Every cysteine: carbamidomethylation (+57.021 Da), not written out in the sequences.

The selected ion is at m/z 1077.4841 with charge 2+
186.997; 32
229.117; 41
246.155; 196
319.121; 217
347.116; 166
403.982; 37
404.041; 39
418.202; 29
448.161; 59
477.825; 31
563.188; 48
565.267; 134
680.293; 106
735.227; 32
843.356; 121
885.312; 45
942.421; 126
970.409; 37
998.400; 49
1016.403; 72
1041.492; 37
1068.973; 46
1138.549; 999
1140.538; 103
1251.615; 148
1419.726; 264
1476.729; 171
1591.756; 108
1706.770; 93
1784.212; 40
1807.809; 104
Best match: CWTDN(deam)GPALPVVYDFGDAR (confidence 0.99)
Elemental formula: C96H136N24O31S
Calculated monoisotopic mass: 2152.9524 Da
Share of listed intensity explained: 90%
Bond coverage: 14 of 18
Protein: Intelectin-1a (Itln1, O88310)
Protein positions: 199-217
Residues the ladder does not order: C1-W2, P7-A8, G16-D17, A18-R19
Identified fragments:
y_10: 1138.55
y_13: 1419.73
a_2: 319.12
y_2: 246.16
y_14: 1476.73
b_2: 347.12
y_11: 1251.62
y_5: 565.27
y_8: 942.42
y_7: 843.36
y_15: 1591.76
y_6: 680.29
y_17: 1807.81
y_16: 1706.77
b_9: 1016.40
b_3: 448.16
b_9-H2O: 998.40
b_4: 563.19
parent-NH3++: 1068.97
b_8-H2O: 885.31
y_9: 1041.49
b_6: 735.23
y_4: 418.20

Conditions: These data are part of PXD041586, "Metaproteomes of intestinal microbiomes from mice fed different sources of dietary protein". Experimental condition: strain: C57BL/6J; material: feces; treatment: 20% casein protein diet. Digested with trypsin. Mass spectrometer: Q Exactive HF. Fragmentation method: HCD.